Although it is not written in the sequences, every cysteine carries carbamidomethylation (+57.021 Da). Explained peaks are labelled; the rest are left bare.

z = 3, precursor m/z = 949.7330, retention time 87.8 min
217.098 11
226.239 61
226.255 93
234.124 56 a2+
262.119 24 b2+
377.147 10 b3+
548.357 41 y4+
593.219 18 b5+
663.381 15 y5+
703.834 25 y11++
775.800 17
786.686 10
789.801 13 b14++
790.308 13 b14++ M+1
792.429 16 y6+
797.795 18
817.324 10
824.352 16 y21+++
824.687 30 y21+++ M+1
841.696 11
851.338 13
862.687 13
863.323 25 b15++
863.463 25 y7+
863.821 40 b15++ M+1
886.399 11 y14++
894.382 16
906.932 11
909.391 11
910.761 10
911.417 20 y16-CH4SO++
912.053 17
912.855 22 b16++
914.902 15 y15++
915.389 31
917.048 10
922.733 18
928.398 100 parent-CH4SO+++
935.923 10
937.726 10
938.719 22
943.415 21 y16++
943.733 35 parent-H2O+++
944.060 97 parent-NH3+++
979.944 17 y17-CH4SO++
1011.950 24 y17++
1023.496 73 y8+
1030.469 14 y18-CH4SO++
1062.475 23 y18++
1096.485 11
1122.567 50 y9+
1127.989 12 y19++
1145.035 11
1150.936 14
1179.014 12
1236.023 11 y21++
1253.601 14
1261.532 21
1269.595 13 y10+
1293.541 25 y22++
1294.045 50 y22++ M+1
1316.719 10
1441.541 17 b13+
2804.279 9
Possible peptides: {"NFDDTMTHGGYSDHM[Oxidation]VCAEDFIIR": "99%"}
Modified residues: oxidation on M15 | Calculated monoisotopic mass: 2846.1735 Da | Precursor error: +1.3 ppm | Precursor neutral mass: 2846.177 Da

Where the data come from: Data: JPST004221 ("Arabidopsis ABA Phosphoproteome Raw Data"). The sample was taken from Arabidopsis thaliana. Recorded for this sample: strain: Col-0; genotype: wild type; material: shoot; treatment: abscisic acid (ABA); dose: 50 µM; time: 90 min; extract: phosphopeptide enrichment (HAMMOC). The sample was digested using trypsin. MS2 spectra: HCD, acquired on Q Exactive.